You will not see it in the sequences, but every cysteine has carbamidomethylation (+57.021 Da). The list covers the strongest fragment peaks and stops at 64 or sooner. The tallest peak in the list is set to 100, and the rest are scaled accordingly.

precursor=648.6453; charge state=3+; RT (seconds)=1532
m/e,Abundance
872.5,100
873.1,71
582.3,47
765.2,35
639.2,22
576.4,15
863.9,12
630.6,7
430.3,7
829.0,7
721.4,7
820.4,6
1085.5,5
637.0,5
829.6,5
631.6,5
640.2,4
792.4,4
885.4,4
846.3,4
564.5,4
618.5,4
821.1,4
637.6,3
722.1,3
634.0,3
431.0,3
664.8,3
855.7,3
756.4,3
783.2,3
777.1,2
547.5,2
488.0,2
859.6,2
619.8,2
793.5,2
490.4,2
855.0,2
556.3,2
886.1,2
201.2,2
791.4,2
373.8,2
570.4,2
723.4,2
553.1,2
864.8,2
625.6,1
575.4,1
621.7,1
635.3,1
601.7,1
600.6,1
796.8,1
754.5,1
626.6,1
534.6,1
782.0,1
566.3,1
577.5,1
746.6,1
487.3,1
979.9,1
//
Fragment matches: y3 +WER = 490.4; y4 +Q = 618.5; y6 +IK = 859.6; y6^2 = 430.3; y8^2 +HD = 556.3; y11^2 +NSE = 721.4; y12^2 +S = 765.2; y13^2 +Q = 829.0; y14^2 +S = 872.5; y14^3 = 582.3; b2 +SI = 201.2; b10 = 1085.5; b14^2 = 821.1; b15^2 +E = 885.4; y14-NH3^3 or y14-H2O^3 = 576.4; y14-NH3^2 or y14-H2O^2 = 863.9
Putative peptide: SISQSNSEHDIKQWER (high, 99%)
Mods: none
Calculated monoisotopic mass: 1942.9133 Da
Precursor mass error: +0.4 ppm
Share of listed intensity explained: 55%
Neutral mass: 1942.914 Da
Order taken from the database: S1-I2, N6-E8, H9-D10, I11-K12

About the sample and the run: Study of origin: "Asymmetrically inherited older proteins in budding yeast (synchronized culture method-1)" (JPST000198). Origin (species): Saccharomyces cerevisiae. Protease used: trypsin. Instrument = LTQ Orbitrap. Low-resolution MS/MS; allow 0.5 m/z on fragment masses.